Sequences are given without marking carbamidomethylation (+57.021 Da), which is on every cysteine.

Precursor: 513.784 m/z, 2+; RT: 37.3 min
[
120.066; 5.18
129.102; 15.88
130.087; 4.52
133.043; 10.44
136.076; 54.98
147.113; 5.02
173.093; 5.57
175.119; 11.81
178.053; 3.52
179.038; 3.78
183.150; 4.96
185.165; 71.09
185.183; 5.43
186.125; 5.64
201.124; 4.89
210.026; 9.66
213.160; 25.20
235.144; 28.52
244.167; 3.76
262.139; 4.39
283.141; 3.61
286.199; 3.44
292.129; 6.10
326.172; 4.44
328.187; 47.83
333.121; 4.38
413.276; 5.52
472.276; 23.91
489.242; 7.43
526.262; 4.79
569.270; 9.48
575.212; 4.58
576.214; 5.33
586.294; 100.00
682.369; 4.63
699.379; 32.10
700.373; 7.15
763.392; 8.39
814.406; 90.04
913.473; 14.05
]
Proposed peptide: IVDLPGQER
Confidence in the match: secure
Modifications: none | Molecular formula: C44H75N13O15 | Share of listed intensity explained: 62% | Bonds covered: 6 of 8 | Order not fixed by the main ion series: G6-E8
Matched peaks:
[
120.066; 5.18 "unknown"
129.102; 15.88 "unknown"
130.087; 4.52 "unknown"
133.043; 10.44 "unknown"
136.076; 54.98 "unknown"
147.113; 5.02 "unknown"
173.093; 5.57 "unknown"
175.119; 11.81 "y1"
178.053; 3.52 "unknown"
179.038; 3.78 "unknown"
183.150; 4.96 "unknown"
185.165; 71.09 "a2"
185.183; 5.43 "unknown"
186.125; 5.64 "unknown"
201.124; 4.89 "unknown"
210.026; 9.66 "unknown"
213.160; 25.20 "b2"
235.144; 28.52 "unknown"
244.167; 3.76 "unknown"
262.139; 4.39 "unknown"
283.141; 3.61 "PGQ internal"
286.199; 3.44 "unknown"
292.129; 6.10 "unknown"
326.172; 4.44 "DLP internal"
328.187; 47.83 "b3"
333.121; 4.38 "unknown"
413.276; 5.52 "unknown"
472.276; 23.91 "unknown"
489.242; 7.43 "y4"
526.262; 4.79 "unknown"
569.270; 9.48 "y5-NH3"
575.212; 4.58 "unknown"
576.214; 5.33 "unknown"
586.294; 100.00 "y5"
682.369; 4.63 "unknown"
699.379; 32.10 "y6"
700.373; 7.15 "unknown"
763.392; 8.39 "unknown"
814.406; 90.04 "y7"
913.473; 14.05 "y8"
]

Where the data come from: The peptides come from proteins digested with trypsin. How were the spectra acquired? On Q Exactive, using HCD.